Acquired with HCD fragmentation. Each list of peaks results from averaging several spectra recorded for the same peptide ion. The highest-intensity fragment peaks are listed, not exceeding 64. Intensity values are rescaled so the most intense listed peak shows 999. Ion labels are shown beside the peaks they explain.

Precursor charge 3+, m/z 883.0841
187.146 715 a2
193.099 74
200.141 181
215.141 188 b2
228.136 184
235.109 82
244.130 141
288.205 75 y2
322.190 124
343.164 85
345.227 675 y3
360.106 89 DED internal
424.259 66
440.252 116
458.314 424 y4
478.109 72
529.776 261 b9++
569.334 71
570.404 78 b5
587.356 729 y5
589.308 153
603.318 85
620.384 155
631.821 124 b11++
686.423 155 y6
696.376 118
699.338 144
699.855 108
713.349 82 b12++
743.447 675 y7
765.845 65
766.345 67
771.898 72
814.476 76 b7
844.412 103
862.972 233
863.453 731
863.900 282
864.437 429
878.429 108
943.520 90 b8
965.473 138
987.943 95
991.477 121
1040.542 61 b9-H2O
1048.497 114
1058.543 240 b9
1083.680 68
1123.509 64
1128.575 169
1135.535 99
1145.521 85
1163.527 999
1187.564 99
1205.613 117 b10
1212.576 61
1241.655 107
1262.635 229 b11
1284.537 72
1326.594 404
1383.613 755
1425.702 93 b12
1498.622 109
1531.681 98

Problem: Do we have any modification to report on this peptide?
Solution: Yes, the peptide bears carbamidomethylation on C16.

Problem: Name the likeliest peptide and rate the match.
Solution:
1) TLKKVEDEDFGYCESC[Carbamidomethyl]GVEIGIR [0.99]

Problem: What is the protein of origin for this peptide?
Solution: RNA polymerase-binding transcription factor DksA (dksA, P0ABS1), residues 102 to 124.